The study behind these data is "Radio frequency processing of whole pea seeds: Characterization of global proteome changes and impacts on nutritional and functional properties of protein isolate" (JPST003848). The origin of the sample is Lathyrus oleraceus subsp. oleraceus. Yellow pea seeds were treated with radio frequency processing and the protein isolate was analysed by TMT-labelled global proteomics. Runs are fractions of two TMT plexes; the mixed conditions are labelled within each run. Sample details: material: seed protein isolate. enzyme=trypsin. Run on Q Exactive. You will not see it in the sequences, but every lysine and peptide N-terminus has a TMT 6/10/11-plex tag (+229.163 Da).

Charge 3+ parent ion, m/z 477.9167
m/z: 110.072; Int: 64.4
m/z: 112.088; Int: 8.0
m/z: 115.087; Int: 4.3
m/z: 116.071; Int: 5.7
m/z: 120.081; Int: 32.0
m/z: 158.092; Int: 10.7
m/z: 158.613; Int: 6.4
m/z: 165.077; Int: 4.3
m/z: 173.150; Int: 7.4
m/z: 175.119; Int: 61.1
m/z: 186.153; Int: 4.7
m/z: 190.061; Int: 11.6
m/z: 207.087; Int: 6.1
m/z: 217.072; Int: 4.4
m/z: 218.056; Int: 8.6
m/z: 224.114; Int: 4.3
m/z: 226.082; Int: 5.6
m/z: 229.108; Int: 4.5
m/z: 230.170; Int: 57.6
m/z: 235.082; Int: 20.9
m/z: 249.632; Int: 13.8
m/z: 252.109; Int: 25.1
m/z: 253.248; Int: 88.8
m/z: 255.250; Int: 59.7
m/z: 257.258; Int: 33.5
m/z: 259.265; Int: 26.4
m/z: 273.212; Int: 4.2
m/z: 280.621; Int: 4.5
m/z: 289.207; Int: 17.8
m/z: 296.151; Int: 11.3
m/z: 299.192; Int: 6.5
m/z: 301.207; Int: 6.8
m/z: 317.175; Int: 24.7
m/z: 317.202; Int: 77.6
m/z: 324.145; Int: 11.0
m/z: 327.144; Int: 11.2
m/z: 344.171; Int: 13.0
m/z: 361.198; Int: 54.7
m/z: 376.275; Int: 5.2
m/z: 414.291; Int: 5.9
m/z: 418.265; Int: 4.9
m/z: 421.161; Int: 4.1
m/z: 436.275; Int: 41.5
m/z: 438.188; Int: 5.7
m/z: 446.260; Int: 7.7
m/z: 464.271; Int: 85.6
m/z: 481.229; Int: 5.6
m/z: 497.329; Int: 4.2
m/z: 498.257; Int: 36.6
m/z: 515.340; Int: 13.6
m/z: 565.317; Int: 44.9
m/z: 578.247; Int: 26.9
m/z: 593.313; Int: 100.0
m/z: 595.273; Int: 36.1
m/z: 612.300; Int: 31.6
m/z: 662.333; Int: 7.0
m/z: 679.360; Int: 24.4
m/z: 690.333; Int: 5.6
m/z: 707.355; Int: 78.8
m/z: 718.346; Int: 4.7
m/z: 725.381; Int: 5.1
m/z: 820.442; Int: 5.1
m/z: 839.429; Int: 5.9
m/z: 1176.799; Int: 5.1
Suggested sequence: SFENLNHWR
Probability: 0.99
Modified residues: only the fixed ones
Formula: C62[13C]4H95N18[15N]O17
Cleavages seen: 8 of 8
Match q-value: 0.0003
Protein match: Ras-related protein Rab7 (KIW84_058214, A0A9D4X5A9)
Protein positions: 174-182
Measured neutral mass: 1430.728 Da
Fragment annotation: 593.313 b3; 464.271 b2; 707.355 b4; 317.202 b1; 110.072 H immonium; 175.119 y1; 230.170 whole tag; 361.198 y2; 565.317 a3; 436.275 a2; 498.257 y3; 595.273 y4-NH3; 120.081 F immonium; 612.300 y4; 252.109 int. NH; 679.360 a4; 289.207 a1; 249.632 y3^2+; 344.171 y2-NH3; 296.151 int. HW-CO; 324.145 int. HW; 158.092 y1-NH3; 112.088 R-NH3 immonium; 446.260 b2-H2O; 839.429 y6; 438.188 int. NHW; 481.229 y3-NH3; 690.333 b4-NH3; 725.381 y5; 820.442 b5; 224.114 int. NH-CO